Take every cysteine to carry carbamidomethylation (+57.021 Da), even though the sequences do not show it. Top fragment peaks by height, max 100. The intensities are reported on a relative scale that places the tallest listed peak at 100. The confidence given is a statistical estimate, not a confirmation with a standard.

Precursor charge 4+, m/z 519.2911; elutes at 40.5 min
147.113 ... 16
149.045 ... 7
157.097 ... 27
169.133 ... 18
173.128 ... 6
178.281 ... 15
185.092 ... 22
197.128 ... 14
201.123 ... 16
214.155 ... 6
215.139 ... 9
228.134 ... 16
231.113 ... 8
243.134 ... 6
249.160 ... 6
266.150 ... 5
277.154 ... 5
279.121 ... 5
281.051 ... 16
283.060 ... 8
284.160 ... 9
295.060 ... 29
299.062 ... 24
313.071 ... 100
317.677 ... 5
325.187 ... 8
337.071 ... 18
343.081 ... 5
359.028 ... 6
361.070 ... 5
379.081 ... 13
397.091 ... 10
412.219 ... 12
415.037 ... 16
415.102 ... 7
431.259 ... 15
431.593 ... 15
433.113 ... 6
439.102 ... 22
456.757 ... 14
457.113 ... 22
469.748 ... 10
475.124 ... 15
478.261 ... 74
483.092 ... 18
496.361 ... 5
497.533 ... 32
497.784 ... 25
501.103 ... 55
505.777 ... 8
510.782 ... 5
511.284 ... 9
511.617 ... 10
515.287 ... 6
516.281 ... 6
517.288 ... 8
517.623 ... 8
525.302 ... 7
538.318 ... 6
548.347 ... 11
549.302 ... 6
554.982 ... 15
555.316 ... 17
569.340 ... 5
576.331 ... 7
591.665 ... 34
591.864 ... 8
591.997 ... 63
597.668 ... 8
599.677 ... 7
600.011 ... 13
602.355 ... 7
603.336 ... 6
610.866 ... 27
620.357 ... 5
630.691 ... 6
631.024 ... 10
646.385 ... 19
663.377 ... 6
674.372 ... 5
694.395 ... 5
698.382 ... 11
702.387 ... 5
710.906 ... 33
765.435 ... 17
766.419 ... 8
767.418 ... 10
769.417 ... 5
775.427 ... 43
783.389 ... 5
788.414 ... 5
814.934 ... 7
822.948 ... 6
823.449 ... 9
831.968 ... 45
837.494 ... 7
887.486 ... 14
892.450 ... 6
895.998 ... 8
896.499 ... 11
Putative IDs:
1. SPVQLEEAPFSRRFGLLK: 90%
Monoisotopic mass: 2073.1371 Da
Explained intensity: 35%
Cleavages seen: 9 of 17
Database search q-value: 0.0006
Protein's organism: Homo sapiens
Neutral mass: 2073.135 Da
Residues whose order the peaks leave open: P9-L17
Fragment ions: {"y14++": 831.968, "y13++": 775.427, "y12++": 710.906, "y17++++": 497.533, "y10++": 610.866, "a2": 157.097, "y17++++ iso1": 497.784, "b2": 185.092, "y11++": 646.385, "y14+++ iso1": 555.316, "y1": 147.113, "y11+++ iso1": 431.593, "y11+++": 431.259, "y14+++": 554.982, "y15-NH3++": 887.486, "b4": 412.219, "y15++ iso1": 896.499, "y16+++ iso1": 631.024, "b3": 284.160, "y14-NH3++": 823.449, "int(PVQ)": 325.187, "y13-H2O++": 766.419, "y13+++ iso1": 517.623, "y15+++": 597.668, "y15++": 895.998, "y13+++": 517.288, "y10-NH3++": 602.355, "b5": 525.302, "y16+++": 630.691, "b7": 783.389, "y12-NH3++": 702.387, "b3-H2O": 266.150}

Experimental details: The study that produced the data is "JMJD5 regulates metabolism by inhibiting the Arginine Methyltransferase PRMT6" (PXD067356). The study's record names Homo sapiens and Mus musculus. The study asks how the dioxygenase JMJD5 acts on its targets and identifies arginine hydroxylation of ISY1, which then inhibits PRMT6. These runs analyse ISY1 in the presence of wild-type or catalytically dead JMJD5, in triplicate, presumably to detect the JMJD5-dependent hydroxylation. Experimental condition: genotype: JMJD5 catalytically dead mutant. Digestion protease: trypsin. Precursors were fragmented using HCD; instrument: Orbitrap Fusion Lumos.